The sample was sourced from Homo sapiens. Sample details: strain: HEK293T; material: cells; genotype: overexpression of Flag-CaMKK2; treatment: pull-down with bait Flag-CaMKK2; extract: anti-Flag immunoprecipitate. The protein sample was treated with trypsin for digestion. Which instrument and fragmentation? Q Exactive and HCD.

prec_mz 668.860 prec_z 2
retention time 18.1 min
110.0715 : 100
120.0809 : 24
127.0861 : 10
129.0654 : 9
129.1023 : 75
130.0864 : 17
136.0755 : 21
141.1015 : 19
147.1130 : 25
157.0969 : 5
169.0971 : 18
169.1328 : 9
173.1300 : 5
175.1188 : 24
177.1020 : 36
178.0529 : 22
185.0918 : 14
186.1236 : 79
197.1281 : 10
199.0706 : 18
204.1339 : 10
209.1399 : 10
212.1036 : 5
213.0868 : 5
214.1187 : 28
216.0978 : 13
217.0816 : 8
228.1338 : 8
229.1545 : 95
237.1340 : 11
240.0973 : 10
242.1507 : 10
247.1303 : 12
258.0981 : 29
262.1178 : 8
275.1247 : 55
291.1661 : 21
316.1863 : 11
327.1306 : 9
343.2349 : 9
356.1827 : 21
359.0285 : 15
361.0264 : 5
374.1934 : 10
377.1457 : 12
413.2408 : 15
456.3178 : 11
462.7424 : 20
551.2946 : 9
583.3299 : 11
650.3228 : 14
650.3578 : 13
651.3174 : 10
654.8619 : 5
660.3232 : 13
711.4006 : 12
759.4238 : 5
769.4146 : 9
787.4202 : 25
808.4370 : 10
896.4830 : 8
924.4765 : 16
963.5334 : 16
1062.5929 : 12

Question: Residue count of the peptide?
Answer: 12 residues.

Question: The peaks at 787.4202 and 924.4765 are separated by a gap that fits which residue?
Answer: The residue matching the gap of 137.0563 is histidine (H), residue mass 137.0589.

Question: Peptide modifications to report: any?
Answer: Modifications to report: none.

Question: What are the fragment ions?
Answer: {"immonium H": 110.0715, "y2": 229.1545, "a2": 247.1303, "b2": 275.1247, "y3": 316.1863, "b3-H2O": 356.1827, "b3": 374.1934, "y4": 413.2408, "b8++": 462.7424, "a7": 759.4238, "b7-H2O": 769.4146, "b7": 787.4202, "a8": 896.4830, "b8": 924.4765, "y9": 963.5334, "y10": 1062.5929}

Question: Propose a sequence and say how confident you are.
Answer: HHVLQTAHPSPL
Estimated probability: 99%
Alternative assignments: none in contention

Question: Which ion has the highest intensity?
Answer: The peak at m/z 110.0715 comes from immonium H, that is, the immonium ion of histidine.

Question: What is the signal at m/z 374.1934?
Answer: The ion b3 accounts for m/z 374.1934: the first 3 residues (HHV), charge 1+.